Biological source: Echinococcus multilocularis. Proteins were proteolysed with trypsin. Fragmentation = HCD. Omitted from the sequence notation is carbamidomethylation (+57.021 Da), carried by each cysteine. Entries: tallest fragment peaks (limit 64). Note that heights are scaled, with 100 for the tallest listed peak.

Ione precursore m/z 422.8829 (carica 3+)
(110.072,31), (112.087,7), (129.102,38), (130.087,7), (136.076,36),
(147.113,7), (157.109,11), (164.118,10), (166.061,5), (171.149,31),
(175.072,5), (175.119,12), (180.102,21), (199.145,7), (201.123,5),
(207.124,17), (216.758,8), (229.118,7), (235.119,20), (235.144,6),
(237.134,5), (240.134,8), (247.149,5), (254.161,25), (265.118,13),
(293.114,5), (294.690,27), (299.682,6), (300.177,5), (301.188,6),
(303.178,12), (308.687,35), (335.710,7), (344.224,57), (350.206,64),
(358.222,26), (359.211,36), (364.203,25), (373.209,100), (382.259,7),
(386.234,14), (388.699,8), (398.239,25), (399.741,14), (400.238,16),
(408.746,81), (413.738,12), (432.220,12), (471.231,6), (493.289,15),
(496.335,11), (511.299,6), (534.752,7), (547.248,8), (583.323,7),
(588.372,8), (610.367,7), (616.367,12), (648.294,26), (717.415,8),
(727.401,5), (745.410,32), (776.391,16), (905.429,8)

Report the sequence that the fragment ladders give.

The uncharged mass of the precursor at m/z 422.8829 (3+) is 1265.627 Da.

In the y series, reading runs from the C-terminus and begins at water plus a proton (19.018):
y1 175.119: +156.101 = R
y2 303.178: +128.059 = Q
y3 432.220: +129.042 = E
y4 547.248: +115.028 = D
y5 648.294: +101.046 = T
y6 776.391: +128.097 = K
y7 905.429: +129.038 = E
Final y -> MH+: 361.21 = an open gap

Partial sequence: {361.21}EKTDEQR.

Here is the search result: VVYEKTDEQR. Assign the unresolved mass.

361.21: VVY, 361.200 by calculation
Its calculated mass is 1265.625 Da, and the precursor gives 1265.627.

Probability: 0.99
Matched peaks:
y(1)	175.12
y(2)	303.18
y(3)	432.22
y(4)	547.25
y(5)	648.29
y(6)	776.39
y(6)(2+)	388.70
y(7)	905.43
y(8)(2+)	534.75
b(2)	199.15
y(1)-H2O	157.11
a(2)	171.15
imm(R-NH3)	112.09
imm(Y)	136.08